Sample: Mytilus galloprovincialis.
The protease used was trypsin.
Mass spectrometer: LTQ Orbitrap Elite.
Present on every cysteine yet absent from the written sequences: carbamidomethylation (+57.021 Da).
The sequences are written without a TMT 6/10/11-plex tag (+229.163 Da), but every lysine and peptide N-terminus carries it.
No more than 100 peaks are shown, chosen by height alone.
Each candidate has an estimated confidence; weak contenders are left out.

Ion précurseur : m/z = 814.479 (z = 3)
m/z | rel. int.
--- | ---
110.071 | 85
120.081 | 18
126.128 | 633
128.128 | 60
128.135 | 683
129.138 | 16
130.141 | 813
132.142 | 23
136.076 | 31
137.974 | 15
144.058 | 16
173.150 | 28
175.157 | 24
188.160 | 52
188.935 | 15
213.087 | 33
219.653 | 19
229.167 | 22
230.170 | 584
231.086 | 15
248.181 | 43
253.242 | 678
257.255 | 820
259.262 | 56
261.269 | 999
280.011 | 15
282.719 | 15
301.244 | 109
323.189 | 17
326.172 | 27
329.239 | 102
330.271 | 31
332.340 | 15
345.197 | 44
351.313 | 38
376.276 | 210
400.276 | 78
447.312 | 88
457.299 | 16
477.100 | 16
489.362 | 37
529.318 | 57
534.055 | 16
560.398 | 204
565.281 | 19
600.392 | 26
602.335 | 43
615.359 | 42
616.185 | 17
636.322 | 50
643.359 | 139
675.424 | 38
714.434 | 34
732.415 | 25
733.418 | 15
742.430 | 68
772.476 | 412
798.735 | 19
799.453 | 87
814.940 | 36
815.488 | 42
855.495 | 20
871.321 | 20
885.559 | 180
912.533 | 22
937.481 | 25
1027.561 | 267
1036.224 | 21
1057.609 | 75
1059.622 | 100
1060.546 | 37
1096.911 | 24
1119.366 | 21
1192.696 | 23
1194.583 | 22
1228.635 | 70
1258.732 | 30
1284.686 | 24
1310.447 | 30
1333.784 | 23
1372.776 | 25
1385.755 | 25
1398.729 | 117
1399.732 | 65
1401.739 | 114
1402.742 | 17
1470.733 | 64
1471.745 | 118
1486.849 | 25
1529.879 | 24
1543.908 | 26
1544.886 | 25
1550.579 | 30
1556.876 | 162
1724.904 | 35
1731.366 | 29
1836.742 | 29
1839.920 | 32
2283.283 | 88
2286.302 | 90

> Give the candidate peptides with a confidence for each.
1) VAENVGIDKGDIPDLAK: 99%

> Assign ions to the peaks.
ion	m/z
reporter ion	126.128
reporter ion	128.128
reporter ion	128.135
reporter ion	129.138
reporter ion	130.141
cleaved tag	230.170
a_1	301.244
int(DIP)	326.172
b_1	329.239
y_1	376.276
b_2	400.276
y_2	447.312
b_3	529.318
y_3	560.398
b_4	643.359
y_4	675.424
a_5	714.434
b_5	742.430
y_5	772.476
b_6	799.453
y_6	885.559
b_7	912.533
b_8	1027.561
y_8	1057.609
b_11	1556.876

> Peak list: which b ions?
b1, b2, b3, b4, b5, b6, b7, b8 and b11.

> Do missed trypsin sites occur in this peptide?
Total missed: 1 (after K9).

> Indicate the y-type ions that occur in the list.
y1, y2, y3, y4, y5, y6 and y8.